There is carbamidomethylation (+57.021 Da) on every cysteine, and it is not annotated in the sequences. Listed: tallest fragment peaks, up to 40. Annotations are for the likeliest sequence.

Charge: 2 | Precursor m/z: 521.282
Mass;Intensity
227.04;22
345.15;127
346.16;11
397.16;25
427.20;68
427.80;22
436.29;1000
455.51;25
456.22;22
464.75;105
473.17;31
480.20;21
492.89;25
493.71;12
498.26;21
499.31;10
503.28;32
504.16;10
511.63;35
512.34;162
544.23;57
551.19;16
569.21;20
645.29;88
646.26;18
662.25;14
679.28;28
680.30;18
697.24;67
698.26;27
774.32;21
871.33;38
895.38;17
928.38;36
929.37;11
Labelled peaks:
y3 345.15
y4 473.17
y5 544.23
y6 645.29
y7 774.32
y8 871.33
y8^2 436.29
y9 928.38
y9^2 464.75
b4 397.16
b5 498.26
b6 569.21
b7 697.24
b9 895.38
y4-NH3 456.22
y8-H2O^2 427.20
b5-H2O 480.20
b6-H2O 551.19
b7-H2O 679.28
precursor-H2O^2 512.34
y6 13C 646.26
b7 13C 698.26
y9 13C 929.37
Top hit: LGPETAQPTK - 99%
Modified residues: none
Chemical formula: C45H76N12O16
Explained intensity: 90%
Bonds covered: 8 of 9
Measured neutral mass: 1040.549 Da

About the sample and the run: Spectra were acquired by CID fragmentation; the instrument was Orbitrap Fusion ETD. Fragments were measured at unit resolution, so match them within 0.5 m/z. Material: synthetic peptides.